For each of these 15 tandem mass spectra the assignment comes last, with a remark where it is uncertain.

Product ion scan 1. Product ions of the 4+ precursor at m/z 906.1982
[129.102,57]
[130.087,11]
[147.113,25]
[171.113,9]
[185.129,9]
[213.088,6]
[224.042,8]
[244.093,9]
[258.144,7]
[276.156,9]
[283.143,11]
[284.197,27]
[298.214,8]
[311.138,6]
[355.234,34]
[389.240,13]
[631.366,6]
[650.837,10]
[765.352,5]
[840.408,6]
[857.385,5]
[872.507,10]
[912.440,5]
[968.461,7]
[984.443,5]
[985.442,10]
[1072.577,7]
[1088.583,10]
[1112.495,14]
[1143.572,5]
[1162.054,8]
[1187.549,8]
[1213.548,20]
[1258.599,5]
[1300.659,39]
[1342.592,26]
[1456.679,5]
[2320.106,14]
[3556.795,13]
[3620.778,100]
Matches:
* KLNESHEELQM(+15.99)THDLLKEEPDTDLQLELEK at M+1, 0.85
PTMs: oxidation on M11; Monoisotopic mass: 3619.7563 Da; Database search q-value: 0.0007
What each peak is:
  147.113 y(1)
  276.156 y(2)
  389.240 y(3)
  631.366 y(5)
  872.507 y(7)
  1088.583 y(9)
  1300.659 y(11)
  650.837 y(11)²⁺
  1456.679 b(12)
  129.102 y(1)-H2O
  130.087 y(1)-NH3
  258.144 y(2)-H2O
  1258.599 b(21)-NH3²⁺
  3620.778 precursor
  355.234 int LQL

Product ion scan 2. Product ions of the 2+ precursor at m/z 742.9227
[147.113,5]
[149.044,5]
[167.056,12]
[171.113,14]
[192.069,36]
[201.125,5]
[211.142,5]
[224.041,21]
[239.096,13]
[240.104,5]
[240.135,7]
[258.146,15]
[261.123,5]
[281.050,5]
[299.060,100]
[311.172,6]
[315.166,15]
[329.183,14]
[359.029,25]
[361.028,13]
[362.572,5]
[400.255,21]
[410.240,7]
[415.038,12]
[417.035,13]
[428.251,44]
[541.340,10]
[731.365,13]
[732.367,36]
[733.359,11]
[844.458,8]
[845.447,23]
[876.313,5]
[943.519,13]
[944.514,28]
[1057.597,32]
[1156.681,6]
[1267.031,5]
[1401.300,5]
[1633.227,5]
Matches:
* LGSAVIVLGAVQ(+0.98)NDK, 0.50
* LGSAVIVLGAVQN(+0.98)DK, 0.45
What each peak is for the leading candidate:
  147.113 y(1)
  845.447 y(8)
  944.514 y(9)
  1057.597 y(10)
  171.113 b(2)
  258.146 b(3)
  329.183 b(4)
  428.251 b(5)
  541.340 b(6)
  240.135 b(3)-H2O
  311.172 b(4)-H2O
  410.240 b(5)-H2O
  400.255 a(5)
  315.166 int GSAV

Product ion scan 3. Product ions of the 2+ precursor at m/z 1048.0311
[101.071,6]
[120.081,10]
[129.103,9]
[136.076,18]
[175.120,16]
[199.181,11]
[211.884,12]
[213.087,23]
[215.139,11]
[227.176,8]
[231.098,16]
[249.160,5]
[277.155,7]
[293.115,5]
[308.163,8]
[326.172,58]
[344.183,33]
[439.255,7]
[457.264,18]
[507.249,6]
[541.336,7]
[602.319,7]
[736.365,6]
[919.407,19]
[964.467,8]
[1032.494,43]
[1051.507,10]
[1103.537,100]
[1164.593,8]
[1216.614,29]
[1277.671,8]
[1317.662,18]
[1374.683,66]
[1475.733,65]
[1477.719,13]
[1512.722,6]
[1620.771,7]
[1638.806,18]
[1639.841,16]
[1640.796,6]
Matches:
* ETILYTGTIALN(-17.03)GMLSMGAR, 0.60
What each peak is:
  175.120 y(1)
  919.407 y(9)
  1032.494 y(10)
  1103.537 y(11)
  1216.614 y(12)
  1317.662 y(13)
  1374.683 y(14)
  1475.733 y(15)
  1638.806 y(16)
  231.098 b(2)
  344.183 b(3)
  457.264 b(4)
  1620.771 y(16)-H2O
  213.087 b(2)-H2O
  326.172 b(3)-H2O
  439.255 b(4)-H2O
  602.319 b(5)-H2O
  199.181 int IL-CO
  215.139 int TI
  227.176 int IL
  249.160 int LY-CO
  277.155 int LY
  136.076 Imm-Y

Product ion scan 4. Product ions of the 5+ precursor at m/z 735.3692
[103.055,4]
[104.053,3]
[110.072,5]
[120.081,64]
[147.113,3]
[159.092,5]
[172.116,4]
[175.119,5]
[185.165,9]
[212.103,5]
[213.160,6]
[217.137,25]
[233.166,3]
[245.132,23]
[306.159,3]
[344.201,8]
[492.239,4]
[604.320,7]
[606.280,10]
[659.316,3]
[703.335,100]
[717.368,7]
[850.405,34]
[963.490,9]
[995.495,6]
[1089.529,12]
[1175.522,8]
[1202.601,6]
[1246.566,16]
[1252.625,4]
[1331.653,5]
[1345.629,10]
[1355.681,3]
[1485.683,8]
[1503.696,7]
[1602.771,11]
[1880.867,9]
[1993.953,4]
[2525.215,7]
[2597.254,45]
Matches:
* GDWATHNIE(+14.02)HAVSAVYDIPHAGGLAILFPNWMR, 0.25
* GD(+14.02)WATHNIEHAVSAVYDIPHAGGLAILFPNWMR, 0.10
What each peak is for the leading candidate:
  175.119 y(1)
  306.159 y(2)
  492.239 y(3)
  606.280 y(4)
  703.335 y(5)
  850.405 y(6)
  963.490 y(7)
  1175.522 b(10)
  1246.566 b(11)
  1345.629 b(12)
  1503.696 b(14)
  1602.771 b(15)
  1880.867 b(17)
  1993.953 b(18)
  2597.254 b(25)
  1355.681 b(26)²⁺
  1485.683 b(14)-H2O
  212.103 int PN
  104.053 Imm-M
  110.072 Imm-H
  120.081 Imm-F
  159.092 Imm-W

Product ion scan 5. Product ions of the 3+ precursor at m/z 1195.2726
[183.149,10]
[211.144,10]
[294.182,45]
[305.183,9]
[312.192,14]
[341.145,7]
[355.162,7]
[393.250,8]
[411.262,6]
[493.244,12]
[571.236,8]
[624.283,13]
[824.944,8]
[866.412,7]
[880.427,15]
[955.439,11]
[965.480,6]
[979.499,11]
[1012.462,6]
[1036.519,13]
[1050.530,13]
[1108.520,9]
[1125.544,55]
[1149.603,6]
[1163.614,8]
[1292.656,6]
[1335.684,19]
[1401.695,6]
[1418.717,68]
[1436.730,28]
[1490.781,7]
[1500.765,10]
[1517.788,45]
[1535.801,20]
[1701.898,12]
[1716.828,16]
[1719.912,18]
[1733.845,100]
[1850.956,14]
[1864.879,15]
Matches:
* TGGNFNNHIGLPLTVLAMPENTEIAVLE(+14.02)MGMSAK, 0.55
* TGGNFNNHIGLPLTVLAMPENTE(+14.02)IAVLEMGMSAK, 0.25
What each peak is for the leading candidate:
  305.183 y(3)
  493.244 y(5)
  624.283 y(6)
  880.427 y(8)
  979.499 y(9)
  1050.530 y(10)
  1163.614 y(11)
  1292.656 y(12)
  1733.845 y(16)
  1864.879 y(17)
  955.439 b(9)
  1012.462 b(10)
  1125.544 b(11)
  1335.684 b(13)
  1436.730 b(14)
  1535.801 b(15)
  824.944 b(16)²⁺
  1719.912 b(17)
  1850.956 b(18)
  1716.828 y(16)-NH3
  1108.520 b(11)-NH3
  1418.717 b(14)-H2O
  1517.788 b(15)-H2O
  1701.898 b(17)-H2O
  183.149 int LP-CO
  211.144 int LP
  294.182 int PLT-H2O
  312.192 int PLT
  341.145 int PEN
  411.262 int PLTV
  571.236 int PENTE

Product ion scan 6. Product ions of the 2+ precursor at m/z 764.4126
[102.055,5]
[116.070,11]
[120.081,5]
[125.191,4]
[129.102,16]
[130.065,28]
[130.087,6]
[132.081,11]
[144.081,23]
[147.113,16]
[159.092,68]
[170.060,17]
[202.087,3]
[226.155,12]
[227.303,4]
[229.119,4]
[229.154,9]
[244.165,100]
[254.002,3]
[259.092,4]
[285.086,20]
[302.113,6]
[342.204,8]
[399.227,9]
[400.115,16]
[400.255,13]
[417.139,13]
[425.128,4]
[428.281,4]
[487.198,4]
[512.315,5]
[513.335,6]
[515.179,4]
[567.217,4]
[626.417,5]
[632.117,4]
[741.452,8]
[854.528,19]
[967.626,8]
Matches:
* KE(+14.02)KILHM(+15.99)TSADPK, 0.35
What each peak is:
  147.113 y(1)
  244.165 y(2)
  400.255 b(3)
  513.335 b(4)
  626.417 b(5)
  129.102 y(1)-H2O
  130.087 y(1)-NH3
  226.155 y(2)-H2O

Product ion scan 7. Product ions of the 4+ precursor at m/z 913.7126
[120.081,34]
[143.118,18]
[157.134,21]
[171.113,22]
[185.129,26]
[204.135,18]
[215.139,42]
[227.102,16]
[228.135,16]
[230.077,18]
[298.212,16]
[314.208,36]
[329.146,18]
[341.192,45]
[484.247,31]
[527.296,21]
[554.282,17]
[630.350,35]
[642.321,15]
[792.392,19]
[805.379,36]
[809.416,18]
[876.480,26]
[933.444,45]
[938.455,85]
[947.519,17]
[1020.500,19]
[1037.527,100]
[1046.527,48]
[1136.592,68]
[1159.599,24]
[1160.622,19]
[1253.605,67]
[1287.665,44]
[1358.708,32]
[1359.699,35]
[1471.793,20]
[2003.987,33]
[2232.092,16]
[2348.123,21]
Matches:
* AALNNPEVEVVAVNDLTDANMLAQLLQYDSVHGK, 0.75
What each peak is:
  204.135 y(2)
  341.192 y(3)
  527.296 y(5)
  642.321 y(6)
  805.379 y(7)
  933.444 y(8)
  1046.527 y(9)
  1159.599 y(10)
  1287.665 y(11)
  1358.708 y(12)
  1471.793 y(13)
  2003.987 y(18)
  2232.092 y(20)
  484.247 b(5)
  809.416 b(8)
  938.455 b(9)
  1037.527 b(10)
  1136.592 b(11)
  792.392 b(8)-NH3
  1020.500 b(10)-NH3
  2348.123 b(23)-NH3
  143.118 int VA-CO
  157.134 int AL-CO
  171.113 int VA
  185.129 int AL
  215.139 int LT
  227.102 int PE
  228.135 int LN
  230.077 int ND
  329.146 int VND
  554.282 int PEVEV

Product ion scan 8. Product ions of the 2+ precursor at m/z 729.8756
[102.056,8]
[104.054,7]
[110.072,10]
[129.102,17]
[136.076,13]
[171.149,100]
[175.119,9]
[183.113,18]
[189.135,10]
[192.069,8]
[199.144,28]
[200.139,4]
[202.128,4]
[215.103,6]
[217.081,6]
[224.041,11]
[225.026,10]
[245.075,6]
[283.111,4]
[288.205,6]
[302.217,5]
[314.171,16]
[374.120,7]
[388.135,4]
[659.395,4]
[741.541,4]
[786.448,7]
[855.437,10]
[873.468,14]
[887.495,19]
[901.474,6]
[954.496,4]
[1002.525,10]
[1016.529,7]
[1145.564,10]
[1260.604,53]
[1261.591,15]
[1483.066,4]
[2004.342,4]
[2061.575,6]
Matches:
* VVDEETQNE(+14.02)LLR, 0.75
* VVDEETQNELLR(+14.02), 0.05
What each peak is for the leading candidate:
  175.119 y(1)
  288.205 y(2)
  786.448 y(6)
  887.495 y(7)
  1016.529 y(8)
  1260.604 y(10)
  199.144 b(2)
  314.171 b(3)
  171.149 a(2)
  215.103 int VD
  217.081 int DE-CO
  245.075 int DE
  374.120 int DEE
  102.056 Imm-E

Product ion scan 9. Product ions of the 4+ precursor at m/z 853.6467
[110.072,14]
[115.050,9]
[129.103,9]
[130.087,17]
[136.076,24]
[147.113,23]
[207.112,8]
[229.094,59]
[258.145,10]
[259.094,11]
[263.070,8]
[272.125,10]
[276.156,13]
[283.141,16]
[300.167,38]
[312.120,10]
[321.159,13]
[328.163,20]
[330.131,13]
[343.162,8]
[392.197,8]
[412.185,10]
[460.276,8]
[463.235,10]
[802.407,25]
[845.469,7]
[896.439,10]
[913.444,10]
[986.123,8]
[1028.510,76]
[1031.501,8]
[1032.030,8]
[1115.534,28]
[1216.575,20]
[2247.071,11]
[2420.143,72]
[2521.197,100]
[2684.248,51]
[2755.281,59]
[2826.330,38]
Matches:
* GGNVEEAAYTGDGEHVN(-17.03)SDFLNGLHKQEAIEK, 0.15
* GGNVEEAAYTGDGEHVNSDFLN(-17.03)GLHKQEAIEK, 0.15
What each peak is for the leading candidate:
  147.113 y(1)
  276.156 y(2)
  460.276 y(4)
  845.469 y(7)
  913.444 y(16)²⁺
  1031.501 y(18)²⁺
  2420.143 y(22)
  2521.197 y(23)
  2684.248 y(24)
  2755.281 y(25)
  2826.330 y(26)
  115.050 b(2)
  229.094 b(3)
  328.163 b(4)
  129.103 y(1)-H2O
  130.087 y(1)-NH3
  258.145 y(2)-H2O
  1115.534 y(20)-H2O²⁺
  300.167 a(4)
  259.094 int EE
  272.125 int EAA
  312.120 int EEA-H2O
  330.131 int EEA
  343.162 int NVE
  110.072 Imm-H
  136.076 Imm-Y

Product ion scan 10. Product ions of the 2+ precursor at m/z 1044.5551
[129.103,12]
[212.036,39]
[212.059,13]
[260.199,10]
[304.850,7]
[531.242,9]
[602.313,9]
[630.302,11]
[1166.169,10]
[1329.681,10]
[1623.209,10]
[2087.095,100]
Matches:
* KDESAVKYESLSYLDVLK at M+1, 0.60
What each peak is:
  260.199 y(2)
  1329.681 y(11)
  531.242 b(5)
  630.302 b(6)
  129.103 y(1)-H2O
  602.313 a(6)
  2087.095 precursor

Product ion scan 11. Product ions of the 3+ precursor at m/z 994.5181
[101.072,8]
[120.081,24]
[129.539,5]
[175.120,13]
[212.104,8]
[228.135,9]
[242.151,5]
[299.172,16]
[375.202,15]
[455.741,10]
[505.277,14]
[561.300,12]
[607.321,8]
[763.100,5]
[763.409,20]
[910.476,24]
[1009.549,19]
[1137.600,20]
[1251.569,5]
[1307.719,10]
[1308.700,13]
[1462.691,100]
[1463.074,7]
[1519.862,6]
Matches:
* HVELQGVFVQIGLVPNTEW(+31.99)LEGTVER, 0.35
What each peak is:
  175.120 y(1)
  561.300 y(5)
  1251.569 y(10)
  1462.691 y(12)
  1308.700 y(23)²⁺
  607.321 b(5)
  763.409 b(7)
  910.476 b(8)
  455.741 b(8)²⁺
  1009.549 b(9)
  505.277 b(9)²⁺
  1137.600 b(10)
  1307.719 b(12)
  1519.862 b(14)
  212.104 int PN
  228.135 int VQ
  242.151 int LQ
  299.172 int LQG
  375.202 int FVQ
  101.072 Imm-Q
  120.081 Imm-F

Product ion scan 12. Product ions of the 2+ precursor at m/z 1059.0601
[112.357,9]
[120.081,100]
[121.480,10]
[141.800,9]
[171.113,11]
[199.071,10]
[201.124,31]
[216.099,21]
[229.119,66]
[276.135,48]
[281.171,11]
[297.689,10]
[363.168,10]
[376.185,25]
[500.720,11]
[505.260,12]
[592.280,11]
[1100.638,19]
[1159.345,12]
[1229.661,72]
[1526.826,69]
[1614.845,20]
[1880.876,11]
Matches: unassigned

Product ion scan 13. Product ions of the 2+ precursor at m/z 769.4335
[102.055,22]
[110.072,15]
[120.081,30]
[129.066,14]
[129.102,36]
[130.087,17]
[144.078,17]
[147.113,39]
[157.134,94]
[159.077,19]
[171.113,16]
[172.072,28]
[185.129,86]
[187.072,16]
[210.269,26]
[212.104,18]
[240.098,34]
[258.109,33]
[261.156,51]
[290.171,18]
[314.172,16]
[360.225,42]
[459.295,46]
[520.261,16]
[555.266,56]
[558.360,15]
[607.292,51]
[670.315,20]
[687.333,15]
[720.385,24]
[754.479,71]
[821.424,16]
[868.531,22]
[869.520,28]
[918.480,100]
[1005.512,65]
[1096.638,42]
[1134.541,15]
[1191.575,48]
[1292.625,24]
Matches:
* ALEQN(+0.98)LNPVVVVNK, 0.70
* ALEQNLN(+0.98)PVVVVNK, 0.25
What each peak is for the leading candidate:
  147.113 y(1)
  261.156 y(2)
  360.225 y(3)
  459.295 y(4)
  558.360 y(5)
  754.479 y(7)
  868.531 y(8)
  1096.638 y(10)
  185.129 b(2)
  314.172 b(3)
  129.102 y(1)-H2O
  130.087 y(1)-NH3
  157.134 a(2)
  102.055 Imm-E

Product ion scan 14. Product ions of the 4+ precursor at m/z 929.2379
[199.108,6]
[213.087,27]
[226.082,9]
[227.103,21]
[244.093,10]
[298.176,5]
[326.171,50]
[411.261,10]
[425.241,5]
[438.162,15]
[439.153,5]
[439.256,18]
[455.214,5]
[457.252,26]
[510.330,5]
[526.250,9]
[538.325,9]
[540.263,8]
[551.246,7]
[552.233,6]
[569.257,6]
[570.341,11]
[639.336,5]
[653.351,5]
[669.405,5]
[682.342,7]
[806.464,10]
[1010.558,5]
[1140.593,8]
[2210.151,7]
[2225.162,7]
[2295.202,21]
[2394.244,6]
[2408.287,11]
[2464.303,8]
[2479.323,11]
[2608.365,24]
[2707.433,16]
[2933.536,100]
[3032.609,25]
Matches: unidentified

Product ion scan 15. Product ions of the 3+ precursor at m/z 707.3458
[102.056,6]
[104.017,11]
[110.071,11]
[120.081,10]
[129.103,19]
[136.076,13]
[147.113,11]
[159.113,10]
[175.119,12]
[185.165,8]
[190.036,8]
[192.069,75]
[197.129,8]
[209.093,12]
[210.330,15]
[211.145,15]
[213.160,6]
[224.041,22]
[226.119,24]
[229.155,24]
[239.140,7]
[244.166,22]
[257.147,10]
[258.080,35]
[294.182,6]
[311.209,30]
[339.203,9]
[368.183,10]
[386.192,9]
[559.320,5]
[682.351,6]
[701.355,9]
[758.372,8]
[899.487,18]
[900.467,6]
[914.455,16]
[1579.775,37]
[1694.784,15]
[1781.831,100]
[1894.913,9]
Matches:
* KN(-17.03)ISDSEAEVSRFDEAIAR, 0.40
What each peak is:
  175.119 y(1)
  559.320 y(5)
  682.351 y(12)²⁺
  1579.775 y(14)
  1694.784 y(15)
  1781.831 y(16)
  1894.913 y(17)
  226.119 b(2)
  339.203 b(3)
  209.093 b(2)-NH3
  311.209 a(3)
  102.056 Imm-E
  120.081 Imm-F

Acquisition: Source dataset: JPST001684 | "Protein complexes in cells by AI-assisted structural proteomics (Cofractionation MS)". Species sampled: Bacillus subtilis subsp. subtilis str. 168. Proteins were cut into peptides with trypsin. What were the spectra measured on? Q Exactive.